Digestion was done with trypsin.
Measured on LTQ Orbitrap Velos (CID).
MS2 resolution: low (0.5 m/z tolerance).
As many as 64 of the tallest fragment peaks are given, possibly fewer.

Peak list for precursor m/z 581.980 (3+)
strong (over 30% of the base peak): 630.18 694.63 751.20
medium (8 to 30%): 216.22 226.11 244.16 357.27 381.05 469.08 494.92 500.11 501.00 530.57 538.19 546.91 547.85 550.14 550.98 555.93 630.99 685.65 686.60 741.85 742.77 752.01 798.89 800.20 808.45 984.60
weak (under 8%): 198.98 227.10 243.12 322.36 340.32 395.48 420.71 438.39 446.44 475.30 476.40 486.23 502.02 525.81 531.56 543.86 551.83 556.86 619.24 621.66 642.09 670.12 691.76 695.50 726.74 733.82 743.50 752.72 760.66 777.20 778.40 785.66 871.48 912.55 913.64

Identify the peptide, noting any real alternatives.
NELEKAALDRESQLK
Est. probability: 99%

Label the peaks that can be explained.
{"475.30": "y4", "760.66": "y6", "438.39": "y7²⁺", "494.92": "y8²⁺", "530.57": "y9²⁺", "630.18": "y11²⁺", "694.63": "y12²⁺", "751.20": "y13²⁺", "244.16": "b2", "357.27": "b3", "486.23": "b4", "984.60": "b9", "226.11": "b2-H2O", "340.32": "b3-NH3", "216.22": "a2", "381.05": "y6²⁺ or b10³⁺", "685.65": "y12-H2O²⁺ or b6"}

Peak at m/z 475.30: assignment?
What appears at m/z 475.30 is y4, namely the last 4 residues (SQLK), charge 1+.